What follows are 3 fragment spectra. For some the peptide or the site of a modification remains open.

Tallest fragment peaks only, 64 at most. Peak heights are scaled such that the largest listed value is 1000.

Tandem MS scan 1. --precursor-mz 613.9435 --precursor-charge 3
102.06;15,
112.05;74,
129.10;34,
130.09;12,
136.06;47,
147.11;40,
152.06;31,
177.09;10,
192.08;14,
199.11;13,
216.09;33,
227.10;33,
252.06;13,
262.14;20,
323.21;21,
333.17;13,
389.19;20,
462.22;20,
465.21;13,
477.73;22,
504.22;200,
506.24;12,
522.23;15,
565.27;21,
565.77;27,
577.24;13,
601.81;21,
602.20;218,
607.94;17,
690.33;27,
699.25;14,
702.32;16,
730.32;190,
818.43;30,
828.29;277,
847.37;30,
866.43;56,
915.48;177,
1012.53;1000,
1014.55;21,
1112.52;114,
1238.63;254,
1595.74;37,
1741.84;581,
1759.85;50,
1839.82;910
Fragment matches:
y1: 147.11
y2: 262.14
y3: 333.17
y4: 462.22
y5: 577.24
y6: 690.33
y7: 818.43
y8: 915.48
y9: 1012.53
y11: 1238.63
b4: 602.20
b5: 699.25
b6: 828.29
b14^2+: 847.37
y1-H2O: 129.10
y1-NH3: 130.09
b3-H3PO4: 389.19
b4-H3PO4: 504.22
b6-H3PO4: 730.32
b14-H3PO4: 1595.74
parent-H2O^3+: 607.94
parent: 1839.82
internal PE-CO: 199.11
internal PE: 227.10
internal PPK: 323.21
immonium E: 102.06
Candidates, best first:
#1 RYS[Phospho]DPEPPKLDEADK, 0.99
Mods: phosphorylation on S3; Organism: Exaiptasia diaphana

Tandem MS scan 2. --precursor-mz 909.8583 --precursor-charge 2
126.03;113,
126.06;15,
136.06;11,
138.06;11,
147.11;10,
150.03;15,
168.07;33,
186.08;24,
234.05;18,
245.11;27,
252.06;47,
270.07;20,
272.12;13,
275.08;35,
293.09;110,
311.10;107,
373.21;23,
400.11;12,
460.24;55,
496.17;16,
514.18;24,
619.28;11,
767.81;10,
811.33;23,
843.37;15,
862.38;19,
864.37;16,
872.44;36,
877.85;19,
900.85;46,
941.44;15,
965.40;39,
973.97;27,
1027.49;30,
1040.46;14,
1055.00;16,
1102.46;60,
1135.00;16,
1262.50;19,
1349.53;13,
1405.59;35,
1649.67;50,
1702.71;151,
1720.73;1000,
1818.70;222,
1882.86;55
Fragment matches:
y1: 147.11
y3: 373.21
y4: 460.24
y8: 864.37
y9: 965.40
y10: 1102.46
y13-H3PO4: 1405.59
y14-H3PO4^2+: 767.81
y15-H3PO4^2+: 811.33
b6-H3PO4: 619.28
parent-H2O^2+: 900.85
parent: 1818.70
Candidates, best first:
#1 VSEAS[Phospho]YHTSDSDSPEK, 0.85
#2 VS[Phospho]EASYHTSDSDSPEK, 0.05
Same sequence; the site is what is uncertain.
Mods: phosphorylation on S5; Organism: Exaiptasia diaphana

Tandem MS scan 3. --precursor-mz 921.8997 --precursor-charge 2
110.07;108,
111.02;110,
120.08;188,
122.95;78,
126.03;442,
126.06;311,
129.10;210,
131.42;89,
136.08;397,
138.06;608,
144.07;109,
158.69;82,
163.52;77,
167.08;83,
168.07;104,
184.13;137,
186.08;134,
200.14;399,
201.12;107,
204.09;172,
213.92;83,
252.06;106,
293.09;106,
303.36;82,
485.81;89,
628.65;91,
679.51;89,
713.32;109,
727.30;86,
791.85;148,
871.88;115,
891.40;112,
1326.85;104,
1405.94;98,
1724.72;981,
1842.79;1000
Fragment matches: no ion series assigned
Candidates, best first: no reliable match

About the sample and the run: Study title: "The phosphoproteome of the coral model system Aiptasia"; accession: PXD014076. The sample analysed here came from Exaiptasia diaphana. Sample details: material: whole anemones; extract: TiO2 phosphopeptide enrichment after high pH fractionation. Protein cleavage by trypsin. Fragment m/z values are singly charged equivalents where a charge could be assigned, and as recorded otherwise.